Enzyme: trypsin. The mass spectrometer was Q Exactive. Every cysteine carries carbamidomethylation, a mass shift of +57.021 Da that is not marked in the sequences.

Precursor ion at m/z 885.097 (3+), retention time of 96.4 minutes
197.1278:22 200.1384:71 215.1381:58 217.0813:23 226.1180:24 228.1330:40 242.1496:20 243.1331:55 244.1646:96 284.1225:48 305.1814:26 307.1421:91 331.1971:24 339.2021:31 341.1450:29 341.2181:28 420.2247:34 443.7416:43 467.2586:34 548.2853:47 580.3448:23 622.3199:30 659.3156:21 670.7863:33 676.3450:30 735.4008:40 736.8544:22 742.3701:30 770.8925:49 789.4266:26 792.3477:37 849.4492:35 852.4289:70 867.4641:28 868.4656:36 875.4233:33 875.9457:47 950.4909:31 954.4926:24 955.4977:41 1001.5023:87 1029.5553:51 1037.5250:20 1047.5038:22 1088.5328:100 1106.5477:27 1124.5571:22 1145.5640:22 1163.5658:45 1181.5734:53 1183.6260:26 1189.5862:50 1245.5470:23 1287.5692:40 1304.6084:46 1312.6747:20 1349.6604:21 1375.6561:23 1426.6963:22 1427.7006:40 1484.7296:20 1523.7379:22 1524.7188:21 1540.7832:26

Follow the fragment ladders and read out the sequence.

Precursor record: m/z 885.097 | charge 3+ | neutral mass 2652.269 Da.

Starting from water plus a proton (19.018), the y series reads from the C-terminus:
y2 307.1421: +288.1243 = a gap consistent with C(+57.02) + K
y3 420.2247: +113.0826 = L/I
y4 548.2853: +128.0606 = Q
y5 676.3450: +128.0597 = Q
y6 789.4266: +113.0816 = L/I
y8 1001.5023: +212.0757 = a gap consistent with D + P
y9 1088.5328: +87.0305 = S
y10 1189.5862: +101.0534 = T
y11 1304.6084: +115.0222 = D
y12 1375.6561: +71.0477 = A
Step from the final y ion to the whole peptide (MH+): 1277.62 = unidentified residues

Beginning at a proton (1.007), read the b ions from the N-terminus:
b2 243.1331: +242.1258 = a gap consistent with E + L/I, or K + N
b ion 622.3199: +379.1868 = unidentified residues
b ion 735.4008: +113.0809 = L/I
b ion 849.4492: +114.0484 = N
b ion 950.4909: +101.0417 = T
b ion 1037.5250: +87.0341 = S
b ion 1124.5571: +87.0321 = S
b ion 1181.5734: +57.0163 = G
b ion 1349.6604: +168.0870 = a gap consistent with A + P

Given the precursor mass, the b ion at 1181.5734 and the y ion at 1375.6561 break bonds that are 97.05 apart: P

Putting the steps together: <242.1258><379.1868>LNTSSGPADTS<212.0757>LQQL<288.1243>. This is not a full sequence. L = Leu or Ile.

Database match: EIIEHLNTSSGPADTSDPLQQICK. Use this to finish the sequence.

The gap of 242.1258 is EI, calculated 242.127.
The gap of 379.1868 is IEH, calculated 379.186.
The gap of 212.0757 is DP, calculated 212.080.
The gap of 288.1243 is C[+57.0215]K, calculated 288.126.
The peptide's calculated mass is 2652.270 Da.

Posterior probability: 99%
Assignments: 307.1421 (y2) | 420.2247 (y3) | 548.2853 (y4) | 676.3450 (y5) | 789.4266 (y6) | 443.7416 (y7(2+)) | 1001.5023 (y8) | 1088.5328 (y9) | 1189.5862 (y10) | 1304.6084 (y11) | 1375.6561 (y12) | 736.8544 (y13(2+)) | 243.1331 (b2) | 622.3199 (b5) | 735.4008 (b6) | 849.4492 (b7) | 950.4909 (b8) | 1037.5250 (b9) | 1124.5571 (b10) | 1181.5734 (b11) | 1349.6604 (b13) | 659.3156 (y5-NH3) | 1287.5692 (y11-NH3) | 1106.5477 (b10-H2O) | 1163.5658 (b11-H2O) | 215.1381 (a2) | 200.1384 (LN-CO internal) | 217.0813 (DT internal) | 226.1180 (GPA internal) | 228.1330 (LN internal) | 242.1496 (LQ internal) | 284.1225 (PAD internal) | 339.2021 (PLQ internal) | 341.1450 (GPAD internal) | 467.2586 (PLQQ internal) | 580.3448 (PLQQI internal)